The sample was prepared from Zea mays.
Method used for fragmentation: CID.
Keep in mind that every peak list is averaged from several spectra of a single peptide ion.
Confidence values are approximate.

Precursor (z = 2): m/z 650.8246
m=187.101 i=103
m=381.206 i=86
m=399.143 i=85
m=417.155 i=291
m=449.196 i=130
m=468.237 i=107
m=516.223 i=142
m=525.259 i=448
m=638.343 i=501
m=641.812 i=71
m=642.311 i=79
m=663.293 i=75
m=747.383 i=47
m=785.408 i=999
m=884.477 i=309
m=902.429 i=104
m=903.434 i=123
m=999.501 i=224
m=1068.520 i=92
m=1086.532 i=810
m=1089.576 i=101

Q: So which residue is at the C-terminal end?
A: Lysine (K)

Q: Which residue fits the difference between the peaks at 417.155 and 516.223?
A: The interval measures 99.068 and matches valine (V), residue mass 99.068.

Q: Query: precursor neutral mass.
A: Result 1299.635 Da; calc: (m/z − 1.00728) × 2.

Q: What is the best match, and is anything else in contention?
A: DVSDVFLGSSFK (prob. 99%)

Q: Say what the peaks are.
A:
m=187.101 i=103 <internal VS>
m=381.206 i=86 <y3>
m=399.143 i=85 <b4-H2O>
m=417.155 i=291 <b4>
m=449.196 i=130 <internal SDVF>
m=468.237 i=107 <y4>
m=516.223 i=142 <b5>
m=525.259 i=448 <y5>
m=638.343 i=501 <y6>
m=641.812 i=71 <p-H2O++>
m=642.311 i=79 <p-H2O++ 13C>
m=663.293 i=75 <b6>
m=747.383 i=47 <none>
m=785.408 i=999 <y7>
m=884.477 i=309 <y8>
m=902.429 i=104 <none>
m=903.434 i=123 <none>
m=999.501 i=224 <y9>
m=1068.520 i=92 <y10-H2O>
m=1086.532 i=810 <y10>
m=1089.576 i=101 <none>

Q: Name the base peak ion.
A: m/z 785.408 is assigned as y7, that is, the last 7 residues (FLGSSFK), charge 1+.